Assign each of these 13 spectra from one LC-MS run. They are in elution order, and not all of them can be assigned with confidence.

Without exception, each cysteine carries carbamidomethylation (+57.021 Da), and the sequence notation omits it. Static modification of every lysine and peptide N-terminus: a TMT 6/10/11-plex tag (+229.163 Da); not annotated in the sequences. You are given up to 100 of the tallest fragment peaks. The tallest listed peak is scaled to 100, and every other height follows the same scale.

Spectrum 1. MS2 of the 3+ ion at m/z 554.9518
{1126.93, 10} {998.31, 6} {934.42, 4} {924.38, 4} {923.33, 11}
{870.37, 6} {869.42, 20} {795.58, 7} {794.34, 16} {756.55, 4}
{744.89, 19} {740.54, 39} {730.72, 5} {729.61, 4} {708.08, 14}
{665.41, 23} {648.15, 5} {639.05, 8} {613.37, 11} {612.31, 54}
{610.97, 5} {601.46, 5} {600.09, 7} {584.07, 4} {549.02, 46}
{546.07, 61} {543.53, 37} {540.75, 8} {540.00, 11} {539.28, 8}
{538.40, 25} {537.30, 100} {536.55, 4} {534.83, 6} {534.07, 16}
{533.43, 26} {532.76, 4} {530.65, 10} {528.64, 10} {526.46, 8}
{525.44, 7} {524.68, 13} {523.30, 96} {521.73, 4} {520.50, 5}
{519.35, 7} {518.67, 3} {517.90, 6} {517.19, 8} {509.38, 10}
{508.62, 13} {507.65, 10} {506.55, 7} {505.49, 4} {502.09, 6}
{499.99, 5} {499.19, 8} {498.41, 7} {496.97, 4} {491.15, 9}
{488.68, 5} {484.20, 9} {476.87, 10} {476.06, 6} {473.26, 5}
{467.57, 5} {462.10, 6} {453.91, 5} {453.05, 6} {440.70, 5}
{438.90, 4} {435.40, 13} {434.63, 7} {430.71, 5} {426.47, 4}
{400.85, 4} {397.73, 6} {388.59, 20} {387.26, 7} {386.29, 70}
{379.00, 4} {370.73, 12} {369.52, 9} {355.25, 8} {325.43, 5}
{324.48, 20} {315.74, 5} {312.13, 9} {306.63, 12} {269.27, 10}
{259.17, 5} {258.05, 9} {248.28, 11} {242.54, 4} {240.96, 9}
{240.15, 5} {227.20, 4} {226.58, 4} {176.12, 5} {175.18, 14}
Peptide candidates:
- GVPEQQ(+0.98)EQPQHR - 0.99
Assigned peaks: 175.18 y_1 | 269.27 y_4(2+) | 312.13 y_2 | 386.29 b_2 | 387.26 b_2+i | 397.73 y_6(2+) | 435.40 b_6(2+) | 526.46 y_8(2+) | 537.30 y_4 | 538.40 y_4+i | 549.02 precursor-H2O(3+) | 612.31 b_9(2+) or b_4 | 665.41 y_5 | 740.54 b_5 | 744.89 b_11(2+) | 794.34 y_6 | 869.42 b_6 | 870.37 b_6+i | 923.33 y_7 | 924.38 y_7+i

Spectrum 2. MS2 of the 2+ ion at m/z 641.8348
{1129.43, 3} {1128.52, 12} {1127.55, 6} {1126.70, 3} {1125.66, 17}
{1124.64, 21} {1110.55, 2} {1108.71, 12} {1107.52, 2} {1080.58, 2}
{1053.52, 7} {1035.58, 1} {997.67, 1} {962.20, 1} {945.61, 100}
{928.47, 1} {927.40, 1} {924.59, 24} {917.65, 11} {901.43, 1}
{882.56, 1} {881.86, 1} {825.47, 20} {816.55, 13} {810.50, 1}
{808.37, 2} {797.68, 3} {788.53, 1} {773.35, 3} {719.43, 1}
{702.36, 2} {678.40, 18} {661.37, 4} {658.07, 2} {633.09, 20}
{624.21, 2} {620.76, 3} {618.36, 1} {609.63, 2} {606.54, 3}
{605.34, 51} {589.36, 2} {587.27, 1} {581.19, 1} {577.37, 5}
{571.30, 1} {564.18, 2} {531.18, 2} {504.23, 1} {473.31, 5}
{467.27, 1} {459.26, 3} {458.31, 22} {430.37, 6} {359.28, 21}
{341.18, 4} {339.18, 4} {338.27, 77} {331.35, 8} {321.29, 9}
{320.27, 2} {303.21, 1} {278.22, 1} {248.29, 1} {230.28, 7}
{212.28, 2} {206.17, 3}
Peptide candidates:
- EVFPNEYR - 0.99
Peptide ends: one end was not made by the enzyme
Assigned peaks: 321.29 y_2-NH3 | 331.35 a_1 | 338.27 y_2 | 359.28 b_1 | 430.37 a_2 | 458.31 b_2 | 459.26 b_2+i | 577.37 a_3 | 605.34 b_3 | 633.09 precursor-H2O(2+) | 661.37 y_5-NH3 | 678.40 y_5 | 816.55 b_5 | 825.47 y_6 | 917.65 a_6 | 924.59 y_7 | 945.61 b_6 | 1080.58 a_7 | 1108.71 b_7

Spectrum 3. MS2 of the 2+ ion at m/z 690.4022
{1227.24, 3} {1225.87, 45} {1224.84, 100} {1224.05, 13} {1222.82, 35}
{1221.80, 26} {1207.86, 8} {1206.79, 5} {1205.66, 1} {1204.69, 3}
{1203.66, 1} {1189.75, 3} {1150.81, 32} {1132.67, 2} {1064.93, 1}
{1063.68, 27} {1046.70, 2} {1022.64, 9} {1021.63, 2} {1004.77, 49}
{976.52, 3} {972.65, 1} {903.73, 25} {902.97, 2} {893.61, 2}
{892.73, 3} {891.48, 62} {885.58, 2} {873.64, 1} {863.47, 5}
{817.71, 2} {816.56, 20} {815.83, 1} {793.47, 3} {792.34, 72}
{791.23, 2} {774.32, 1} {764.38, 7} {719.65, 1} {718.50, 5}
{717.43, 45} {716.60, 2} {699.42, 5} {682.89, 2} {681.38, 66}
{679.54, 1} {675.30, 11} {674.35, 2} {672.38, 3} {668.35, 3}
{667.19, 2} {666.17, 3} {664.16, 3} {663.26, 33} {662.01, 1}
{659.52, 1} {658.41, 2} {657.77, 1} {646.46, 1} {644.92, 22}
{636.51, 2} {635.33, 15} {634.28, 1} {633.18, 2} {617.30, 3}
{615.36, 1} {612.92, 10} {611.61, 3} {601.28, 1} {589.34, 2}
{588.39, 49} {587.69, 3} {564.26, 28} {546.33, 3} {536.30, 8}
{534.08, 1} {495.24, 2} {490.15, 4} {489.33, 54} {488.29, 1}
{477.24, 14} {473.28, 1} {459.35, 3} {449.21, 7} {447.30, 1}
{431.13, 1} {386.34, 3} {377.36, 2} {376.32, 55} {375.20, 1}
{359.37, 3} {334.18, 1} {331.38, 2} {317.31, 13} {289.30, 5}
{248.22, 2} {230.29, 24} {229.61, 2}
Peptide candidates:
- SCSVEVLK - 0.99
Peptide ends: one end was not made by the enzyme
Assigned peaks: 289.30 a_1 | 317.31 b_1 | 376.32 y_1 | 377.36 y_1+i | 449.21 a_2 | 459.35 b_2-H2O | 477.24 b_2 | 489.33 y_2 | 490.15 y_2+i | 536.30 a_3 | 546.33 b_3-H2O | 564.26 b_3 | 588.39 y_3 | 589.34 y_3+i | 635.33 a_4 | 663.26 b_4 | 664.16 b_4+i | 681.38 precursor-H2O(2+) | 699.42 y_4-H2O | 717.43 y_4 | 718.50 y_4+i | 764.38 a_5 | 792.34 b_5 | 793.47 b_5+i | 816.56 y_5 | 817.71 y_5+i | 863.47 a_6 | 891.48 b_6 | 903.73 y_6 | 976.52 a_7 | 1063.68 y_7

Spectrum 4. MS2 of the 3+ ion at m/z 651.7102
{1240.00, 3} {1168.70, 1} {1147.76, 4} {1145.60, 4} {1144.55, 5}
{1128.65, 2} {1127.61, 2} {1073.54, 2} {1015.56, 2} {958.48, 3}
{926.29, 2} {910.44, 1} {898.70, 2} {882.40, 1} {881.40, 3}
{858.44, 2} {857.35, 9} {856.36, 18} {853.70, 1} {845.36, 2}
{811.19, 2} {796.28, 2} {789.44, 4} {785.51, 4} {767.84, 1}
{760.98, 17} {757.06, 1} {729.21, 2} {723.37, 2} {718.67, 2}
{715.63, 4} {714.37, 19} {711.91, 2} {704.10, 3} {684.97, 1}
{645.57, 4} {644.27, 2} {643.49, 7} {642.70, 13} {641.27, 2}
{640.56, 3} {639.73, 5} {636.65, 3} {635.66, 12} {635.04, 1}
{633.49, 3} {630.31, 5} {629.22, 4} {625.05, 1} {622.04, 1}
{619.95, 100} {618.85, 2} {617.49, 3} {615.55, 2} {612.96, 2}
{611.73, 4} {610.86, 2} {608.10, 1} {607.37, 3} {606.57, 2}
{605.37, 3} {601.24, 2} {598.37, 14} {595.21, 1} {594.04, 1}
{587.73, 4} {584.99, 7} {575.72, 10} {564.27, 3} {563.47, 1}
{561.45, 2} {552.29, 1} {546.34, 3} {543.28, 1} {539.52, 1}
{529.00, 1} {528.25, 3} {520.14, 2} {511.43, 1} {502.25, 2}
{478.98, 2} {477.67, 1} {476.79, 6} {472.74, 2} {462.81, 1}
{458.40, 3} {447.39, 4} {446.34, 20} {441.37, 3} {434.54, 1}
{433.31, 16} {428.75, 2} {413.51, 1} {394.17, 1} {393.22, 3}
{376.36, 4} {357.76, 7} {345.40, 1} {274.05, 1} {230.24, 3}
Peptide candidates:
- AAAAAPQAASEAPAIGK - 0.90
Peptide ends: one end was not made by the enzyme
Assigned peaks: 376.36 y_1 | 433.31 y_2 | 441.37 b_8(2+) | 476.79 b_9(2+) | 546.34 y_3 | 575.72 b_11-H2O(2+) | 584.99 b_11(2+) | 617.49 y_4 | 619.95 b_12(2+) | 714.37 y_5 | 760.98 b_15(2+) | 785.51 y_6 | 789.44 b_16(2+) | 881.40 b_8 | 882.40 b_8+i

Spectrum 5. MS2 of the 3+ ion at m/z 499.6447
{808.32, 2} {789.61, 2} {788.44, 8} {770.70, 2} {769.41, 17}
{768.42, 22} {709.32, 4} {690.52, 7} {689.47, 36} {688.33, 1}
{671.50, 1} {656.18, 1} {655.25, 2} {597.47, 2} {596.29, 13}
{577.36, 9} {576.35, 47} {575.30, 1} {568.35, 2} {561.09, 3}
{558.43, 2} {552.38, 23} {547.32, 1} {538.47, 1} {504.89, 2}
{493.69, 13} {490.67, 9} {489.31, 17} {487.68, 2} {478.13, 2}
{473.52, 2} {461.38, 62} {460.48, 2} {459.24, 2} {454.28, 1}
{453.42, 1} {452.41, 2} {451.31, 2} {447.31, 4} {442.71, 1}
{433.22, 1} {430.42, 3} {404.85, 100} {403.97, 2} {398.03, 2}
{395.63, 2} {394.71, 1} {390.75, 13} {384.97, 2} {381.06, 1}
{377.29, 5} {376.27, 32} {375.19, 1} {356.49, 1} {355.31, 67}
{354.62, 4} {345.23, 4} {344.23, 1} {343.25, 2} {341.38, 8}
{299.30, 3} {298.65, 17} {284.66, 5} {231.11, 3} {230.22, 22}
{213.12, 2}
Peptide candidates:
- N(+0.98)GGHLVLSIK - 0.55
- none of these - 0.45
Assigned peaks: 230.22 b_3(2+) | 298.65 b_4(2+) | 355.31 b_5(2+) | 376.27 y_1 | 377.29 y_1+i | 404.85 b_6(2+) | 459.24 b_3 | 461.38 b_7(2+) | 489.31 y_2 | 493.69 precursor-H2O(3+) | 504.89 b_8(2+) | 552.38 b_9-H2O(2+) | 576.35 y_3 | 577.36 y_3+i | 596.29 b_4 | 597.47 b_4+i | 689.47 y_4 | 690.52 y_4+i | 709.32 b_5 | 788.44 y_5 | 789.61 y_5+i

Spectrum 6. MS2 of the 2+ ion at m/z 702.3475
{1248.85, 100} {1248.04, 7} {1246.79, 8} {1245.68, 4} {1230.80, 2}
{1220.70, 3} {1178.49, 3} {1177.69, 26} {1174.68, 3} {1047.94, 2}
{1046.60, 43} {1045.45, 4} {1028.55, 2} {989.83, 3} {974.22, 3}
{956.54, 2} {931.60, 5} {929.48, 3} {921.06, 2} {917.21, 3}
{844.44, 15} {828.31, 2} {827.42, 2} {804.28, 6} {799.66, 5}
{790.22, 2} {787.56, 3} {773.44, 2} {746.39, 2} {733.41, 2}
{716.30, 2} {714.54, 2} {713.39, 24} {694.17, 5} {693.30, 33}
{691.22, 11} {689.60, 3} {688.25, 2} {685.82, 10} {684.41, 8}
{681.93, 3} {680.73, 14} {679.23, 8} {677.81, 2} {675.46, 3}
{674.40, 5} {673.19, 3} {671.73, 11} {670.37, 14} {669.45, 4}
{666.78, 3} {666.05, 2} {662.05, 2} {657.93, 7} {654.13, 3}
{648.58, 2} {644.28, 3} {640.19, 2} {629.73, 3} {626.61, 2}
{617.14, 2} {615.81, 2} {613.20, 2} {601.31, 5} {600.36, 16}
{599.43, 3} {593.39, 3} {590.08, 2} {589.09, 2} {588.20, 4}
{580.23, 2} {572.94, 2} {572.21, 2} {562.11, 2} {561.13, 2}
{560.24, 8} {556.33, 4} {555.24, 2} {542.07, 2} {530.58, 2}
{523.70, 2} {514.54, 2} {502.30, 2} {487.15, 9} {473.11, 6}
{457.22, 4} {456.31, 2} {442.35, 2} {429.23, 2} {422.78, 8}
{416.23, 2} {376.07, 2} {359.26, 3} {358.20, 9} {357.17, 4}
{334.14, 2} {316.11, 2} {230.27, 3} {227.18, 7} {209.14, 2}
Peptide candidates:
- EGAILMSDMAH - 0.99
Peptide ends: one end was not made by the enzyme
Assigned peaks: 227.18 y_2 | 358.20 y_3 | 416.23 b_2 | 473.11 y_4 | 487.15 b_3 | 560.24 y_5 | 561.13 y_5+i | 600.36 b_4 | 601.31 b_4+i | 673.19 y_6-H2O | 691.22 y_6 | 693.30 precursor-H2O(2+) | 713.39 b_5 | 714.54 b_5+i | 804.28 y_7 | 844.44 b_6 | 931.60 b_7 | 1028.55 b_8-H2O | 1045.45 y_10 | 1046.60 b_8 | 1177.69 b_9 | 1178.49 b_9+i | 1248.85 b_10

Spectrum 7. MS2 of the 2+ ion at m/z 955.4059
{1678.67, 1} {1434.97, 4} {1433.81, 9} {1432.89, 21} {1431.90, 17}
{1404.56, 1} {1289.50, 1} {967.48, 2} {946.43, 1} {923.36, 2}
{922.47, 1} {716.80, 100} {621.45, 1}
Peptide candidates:
- YIDCADYCSWDGR - 0.90
Peptide ends: one end was not made by the enzyme
Assigned peaks: 621.45 b_3 | 967.48 b_6 | 1289.50 y_10 | 1404.56 y_11 | 1678.67 b_11

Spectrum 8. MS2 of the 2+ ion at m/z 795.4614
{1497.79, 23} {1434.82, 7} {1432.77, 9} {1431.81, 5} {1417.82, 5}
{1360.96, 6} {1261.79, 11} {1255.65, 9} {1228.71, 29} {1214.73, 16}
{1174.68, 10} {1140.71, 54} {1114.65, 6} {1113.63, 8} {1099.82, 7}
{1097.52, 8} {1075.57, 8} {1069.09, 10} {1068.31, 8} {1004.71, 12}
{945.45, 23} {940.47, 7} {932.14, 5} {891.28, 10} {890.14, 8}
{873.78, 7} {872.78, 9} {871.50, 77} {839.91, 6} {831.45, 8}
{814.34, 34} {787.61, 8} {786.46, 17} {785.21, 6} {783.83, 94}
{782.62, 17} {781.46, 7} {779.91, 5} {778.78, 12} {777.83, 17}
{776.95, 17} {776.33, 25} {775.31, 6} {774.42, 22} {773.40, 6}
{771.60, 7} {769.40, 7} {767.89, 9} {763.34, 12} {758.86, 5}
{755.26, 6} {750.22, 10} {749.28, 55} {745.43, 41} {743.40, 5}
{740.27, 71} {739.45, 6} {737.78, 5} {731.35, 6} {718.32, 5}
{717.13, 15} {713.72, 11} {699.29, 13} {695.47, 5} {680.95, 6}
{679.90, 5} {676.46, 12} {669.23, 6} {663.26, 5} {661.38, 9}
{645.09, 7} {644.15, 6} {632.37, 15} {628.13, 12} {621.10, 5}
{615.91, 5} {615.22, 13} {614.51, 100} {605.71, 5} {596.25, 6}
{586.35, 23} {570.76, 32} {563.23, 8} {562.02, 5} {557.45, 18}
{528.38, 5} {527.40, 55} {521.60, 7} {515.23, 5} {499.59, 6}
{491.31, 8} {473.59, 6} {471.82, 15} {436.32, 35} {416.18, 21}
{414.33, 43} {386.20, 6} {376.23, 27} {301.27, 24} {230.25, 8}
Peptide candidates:
- AN(+0.98)VALDTALDK - 0.90
Assigned peaks: 301.27 b_1 | 376.23 y_1 | 416.18 b_2 | 491.31 y_2 | 515.23 b_3 | 586.35 b_4 | 699.29 b_5 | 776.33 y_5 | 786.46 precursor-H2O(2+) | 814.34 b_6 | 891.28 y_6 | 1004.71 y_7 | 1075.57 y_8 | 1174.68 y_9 | 1214.73 b_10

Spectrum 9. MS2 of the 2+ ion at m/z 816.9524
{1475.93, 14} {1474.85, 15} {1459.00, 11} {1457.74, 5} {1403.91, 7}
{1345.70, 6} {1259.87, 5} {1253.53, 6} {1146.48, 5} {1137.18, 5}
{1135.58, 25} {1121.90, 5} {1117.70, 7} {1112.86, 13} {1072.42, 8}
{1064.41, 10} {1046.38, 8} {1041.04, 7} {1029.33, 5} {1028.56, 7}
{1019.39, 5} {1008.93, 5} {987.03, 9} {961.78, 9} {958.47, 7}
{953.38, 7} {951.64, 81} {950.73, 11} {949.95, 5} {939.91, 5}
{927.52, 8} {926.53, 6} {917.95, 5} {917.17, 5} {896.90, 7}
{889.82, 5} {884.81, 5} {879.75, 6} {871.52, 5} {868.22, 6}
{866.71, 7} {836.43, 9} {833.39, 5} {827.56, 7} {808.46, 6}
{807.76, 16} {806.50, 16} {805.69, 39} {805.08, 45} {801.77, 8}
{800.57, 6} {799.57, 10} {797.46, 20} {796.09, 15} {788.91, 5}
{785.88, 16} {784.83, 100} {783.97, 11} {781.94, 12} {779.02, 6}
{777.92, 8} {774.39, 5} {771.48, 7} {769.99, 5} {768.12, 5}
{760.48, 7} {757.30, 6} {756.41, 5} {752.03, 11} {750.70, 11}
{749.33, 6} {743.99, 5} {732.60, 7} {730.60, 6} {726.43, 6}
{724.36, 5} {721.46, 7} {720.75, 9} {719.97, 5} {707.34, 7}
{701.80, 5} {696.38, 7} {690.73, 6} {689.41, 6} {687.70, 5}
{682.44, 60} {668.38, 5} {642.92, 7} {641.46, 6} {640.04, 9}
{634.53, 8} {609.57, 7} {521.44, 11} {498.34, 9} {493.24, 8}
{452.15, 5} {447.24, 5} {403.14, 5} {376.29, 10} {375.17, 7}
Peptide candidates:
- SGFWEDIAPIIR - 0.99
Peptide ends: one end was not made by the enzyme
Assigned peaks: 498.34 y_4 | 521.44 b_3 | 682.44 y_6 | 689.41 b_4-H2O | 707.34 b_4 | 797.46 y_7 | 836.43 b_5 | 926.53 y_8 | 951.64 b_6 | 1064.41 b_7 | 1112.86 y_9 | 1117.70 b_8-H2O | 1135.58 b_8 | 1259.87 y_10 | 1345.70 b_10 | 1459.00 b_11

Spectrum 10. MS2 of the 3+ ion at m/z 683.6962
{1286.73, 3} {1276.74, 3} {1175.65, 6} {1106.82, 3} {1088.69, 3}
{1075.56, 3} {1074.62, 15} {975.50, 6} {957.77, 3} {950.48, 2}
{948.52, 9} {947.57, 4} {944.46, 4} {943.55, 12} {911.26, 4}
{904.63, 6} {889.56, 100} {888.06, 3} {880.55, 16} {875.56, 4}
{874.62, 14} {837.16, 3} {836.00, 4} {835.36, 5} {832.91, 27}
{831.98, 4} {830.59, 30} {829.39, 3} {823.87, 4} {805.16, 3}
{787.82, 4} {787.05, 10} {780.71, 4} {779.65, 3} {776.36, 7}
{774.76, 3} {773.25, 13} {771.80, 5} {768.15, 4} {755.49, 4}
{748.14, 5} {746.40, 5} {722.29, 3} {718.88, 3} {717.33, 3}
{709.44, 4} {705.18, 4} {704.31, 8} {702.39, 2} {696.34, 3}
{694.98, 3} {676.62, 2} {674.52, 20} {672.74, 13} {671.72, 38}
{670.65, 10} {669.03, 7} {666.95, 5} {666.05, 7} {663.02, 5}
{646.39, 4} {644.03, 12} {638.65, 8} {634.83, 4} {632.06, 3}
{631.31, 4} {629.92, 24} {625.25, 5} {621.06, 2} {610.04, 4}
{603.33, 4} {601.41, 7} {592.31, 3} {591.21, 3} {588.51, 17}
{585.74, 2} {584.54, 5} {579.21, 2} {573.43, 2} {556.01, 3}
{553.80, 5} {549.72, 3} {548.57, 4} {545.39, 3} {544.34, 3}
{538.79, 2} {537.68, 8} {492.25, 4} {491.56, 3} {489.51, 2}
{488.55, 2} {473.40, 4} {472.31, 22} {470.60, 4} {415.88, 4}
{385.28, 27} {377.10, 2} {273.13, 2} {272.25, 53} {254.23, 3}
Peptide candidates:
- DFPGAILMTTN(+0.98)CIIPR - 0.98
Assigned peaks: 254.23 y_2-H2O | 272.25 y_2 | 385.28 y_3 | 472.31 b_7(2+) | 492.25 b_2 | 537.68 b_8(2+) | 553.80 y_9(2+) | 588.51 b_9(2+) | 629.92 b_10-H2O(2+) | 646.39 b_4 | 702.39 y_12(2+) | 717.33 b_5 | 773.25 y_6 | 830.59 b_6 | 832.91 b_13(2+) | 874.62 y_7 | 875.56 y_7+i | 880.55 b_14-H2O(2+) | 889.56 b_14(2+) | 943.55 b_7 | 944.46 b_7+i | 975.50 y_8 | 1074.62 b_8 | 1075.56 b_8+i | 1175.65 b_9 | 1276.74 b_10

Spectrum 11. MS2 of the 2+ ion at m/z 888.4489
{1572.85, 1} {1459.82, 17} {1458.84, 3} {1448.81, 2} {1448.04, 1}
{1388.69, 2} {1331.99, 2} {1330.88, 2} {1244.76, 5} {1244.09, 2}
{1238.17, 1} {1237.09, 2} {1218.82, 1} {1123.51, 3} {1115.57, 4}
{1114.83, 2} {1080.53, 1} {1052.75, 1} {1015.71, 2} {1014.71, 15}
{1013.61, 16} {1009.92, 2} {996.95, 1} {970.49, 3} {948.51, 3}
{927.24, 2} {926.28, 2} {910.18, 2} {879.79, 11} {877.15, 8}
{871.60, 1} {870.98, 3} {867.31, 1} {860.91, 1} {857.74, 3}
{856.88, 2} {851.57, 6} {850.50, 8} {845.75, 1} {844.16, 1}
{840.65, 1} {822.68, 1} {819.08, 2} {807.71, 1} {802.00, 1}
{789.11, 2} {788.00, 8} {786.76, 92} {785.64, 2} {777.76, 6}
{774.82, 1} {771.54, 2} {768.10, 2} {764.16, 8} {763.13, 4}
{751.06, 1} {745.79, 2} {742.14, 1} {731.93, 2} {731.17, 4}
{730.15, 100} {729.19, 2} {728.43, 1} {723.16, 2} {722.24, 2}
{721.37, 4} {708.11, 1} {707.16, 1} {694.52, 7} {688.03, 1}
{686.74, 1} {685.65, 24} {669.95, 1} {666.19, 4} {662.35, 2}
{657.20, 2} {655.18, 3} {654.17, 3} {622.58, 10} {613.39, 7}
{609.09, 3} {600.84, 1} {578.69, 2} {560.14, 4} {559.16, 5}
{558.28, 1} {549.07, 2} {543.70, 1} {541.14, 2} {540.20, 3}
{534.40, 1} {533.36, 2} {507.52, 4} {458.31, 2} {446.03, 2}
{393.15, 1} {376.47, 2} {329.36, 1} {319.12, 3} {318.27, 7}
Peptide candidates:
- YFNPVYTESGALW - 0.90
Peptide ends: one end was not made by the enzyme
Assigned peaks: 318.27 y_2 | 533.36 y_5 | 540.20 b_2 | 850.50 b_5 | 879.79 precursor-H2O(2+) | 1013.61 b_6 | 1458.84 b_11

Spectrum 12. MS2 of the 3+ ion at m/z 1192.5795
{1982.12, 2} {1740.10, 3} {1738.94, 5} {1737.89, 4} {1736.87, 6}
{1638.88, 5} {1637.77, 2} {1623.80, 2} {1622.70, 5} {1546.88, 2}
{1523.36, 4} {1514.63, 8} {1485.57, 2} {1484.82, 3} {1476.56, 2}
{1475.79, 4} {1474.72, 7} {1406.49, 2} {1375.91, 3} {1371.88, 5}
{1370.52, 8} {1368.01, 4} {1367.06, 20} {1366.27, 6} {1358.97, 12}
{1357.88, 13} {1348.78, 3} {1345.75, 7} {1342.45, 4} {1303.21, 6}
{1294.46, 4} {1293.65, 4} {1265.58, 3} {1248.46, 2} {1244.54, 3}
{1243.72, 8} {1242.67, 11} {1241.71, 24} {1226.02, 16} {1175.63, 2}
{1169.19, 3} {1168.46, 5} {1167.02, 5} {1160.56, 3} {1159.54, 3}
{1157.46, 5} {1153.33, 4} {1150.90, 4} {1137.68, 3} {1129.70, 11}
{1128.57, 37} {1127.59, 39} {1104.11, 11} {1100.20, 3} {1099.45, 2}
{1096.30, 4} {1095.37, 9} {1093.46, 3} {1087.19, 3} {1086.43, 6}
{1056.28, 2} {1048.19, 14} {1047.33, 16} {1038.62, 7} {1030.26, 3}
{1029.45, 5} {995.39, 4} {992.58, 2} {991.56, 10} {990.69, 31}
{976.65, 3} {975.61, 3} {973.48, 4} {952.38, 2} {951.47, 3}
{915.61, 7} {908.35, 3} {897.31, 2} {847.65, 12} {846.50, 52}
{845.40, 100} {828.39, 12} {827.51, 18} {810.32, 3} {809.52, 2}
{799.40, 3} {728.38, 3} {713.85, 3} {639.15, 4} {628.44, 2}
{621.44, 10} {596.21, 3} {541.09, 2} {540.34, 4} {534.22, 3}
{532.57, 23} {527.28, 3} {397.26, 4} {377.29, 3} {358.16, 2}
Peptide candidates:
- FYSTVSN(+0.98)GVCEYVNEILENPGQPSEPLFR - 0.80
- none of these - 0.20
Assigned peaks: 377.29 b_1 | 532.57 y_4 | 540.34 b_2 | 621.44 y_11(2+) | 728.38 b_4 | 809.52 b_5-H2O | 827.51 b_5 | 828.39 b_5+i | 845.40 y_7 | 846.50 y_7+i | 973.48 y_8 | 990.69 b_15(2+) | 1029.45 b_7 | 1030.26 b_7+i | 1047.33 b_16(2+) | 1086.43 b_8 | 1127.59 y_10 | 1241.71 y_11 | 1242.67 y_11+i | 1345.75 b_10 | 1370.52 y_12 | 1474.72 b_11 | 1475.79 b_11+i | 1637.77 b_12 | 1736.87 b_13 | 1737.89 b_13+i

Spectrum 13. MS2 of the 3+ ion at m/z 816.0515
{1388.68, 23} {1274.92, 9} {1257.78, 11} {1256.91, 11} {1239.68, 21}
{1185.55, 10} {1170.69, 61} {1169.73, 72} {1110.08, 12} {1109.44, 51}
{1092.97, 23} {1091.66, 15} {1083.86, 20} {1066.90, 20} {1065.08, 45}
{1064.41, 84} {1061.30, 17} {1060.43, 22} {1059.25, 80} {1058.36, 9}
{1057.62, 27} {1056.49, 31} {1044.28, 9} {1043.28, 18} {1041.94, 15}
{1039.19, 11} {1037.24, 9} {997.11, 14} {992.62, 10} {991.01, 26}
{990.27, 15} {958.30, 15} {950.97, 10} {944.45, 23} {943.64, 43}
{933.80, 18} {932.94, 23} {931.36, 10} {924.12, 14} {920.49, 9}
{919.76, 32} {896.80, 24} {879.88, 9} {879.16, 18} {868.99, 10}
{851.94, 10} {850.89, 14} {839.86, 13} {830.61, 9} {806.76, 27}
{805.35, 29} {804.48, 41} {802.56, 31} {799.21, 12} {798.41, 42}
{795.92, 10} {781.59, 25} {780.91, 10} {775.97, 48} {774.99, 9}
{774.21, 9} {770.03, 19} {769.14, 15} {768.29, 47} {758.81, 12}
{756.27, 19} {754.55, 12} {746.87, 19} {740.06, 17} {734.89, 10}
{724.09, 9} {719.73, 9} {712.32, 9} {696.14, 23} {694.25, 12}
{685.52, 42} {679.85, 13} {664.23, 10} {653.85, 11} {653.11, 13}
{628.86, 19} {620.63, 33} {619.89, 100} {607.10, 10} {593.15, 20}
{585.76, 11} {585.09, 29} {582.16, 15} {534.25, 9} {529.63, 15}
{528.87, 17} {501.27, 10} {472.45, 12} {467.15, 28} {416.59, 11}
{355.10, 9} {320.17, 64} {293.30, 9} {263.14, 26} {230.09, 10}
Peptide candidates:
- GELGDEILLSMYQDADFGPM(+15.99) - 0.99
Peptide ends: one end was not made by the enzyme
Assigned peaks: 263.14 y_2 | 320.17 y_3 | 467.15 y_4 | 501.27 a_3 | 582.16 y_5 | 619.89 b_10-H2O(2+) | 628.86 b_10(2+) | 653.11 y_6 | 685.52 b_11-H2O(2+) | 768.29 y_7 | 769.14 y_7+i | 775.97 b_12(2+) | 839.86 b_13(2+) | 932.94 b_15(2+) | 943.64 b_7 | 944.45 b_7+i | 1056.49 b_8 | 1059.25 y_9 | 1060.43 y_9+i | 1064.41 b_17(2+) | 1169.73 b_9 | 1170.69 b_9+i

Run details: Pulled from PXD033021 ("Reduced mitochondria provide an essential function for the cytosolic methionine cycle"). Organism of origin: Paratrimastix pyriformis. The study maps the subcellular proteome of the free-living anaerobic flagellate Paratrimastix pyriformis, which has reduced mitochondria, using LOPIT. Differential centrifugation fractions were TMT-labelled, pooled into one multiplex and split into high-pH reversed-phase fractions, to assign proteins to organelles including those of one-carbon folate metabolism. The sample: material: cells; tmt channels: differential centrifugation subcellular fractions (LOPIT). The proteins underwent trypsin digestion. Instrument: Orbitrap Fusion (fragmentation by CID). Fragment masses are of low resolution, good to about 0.5 m/z.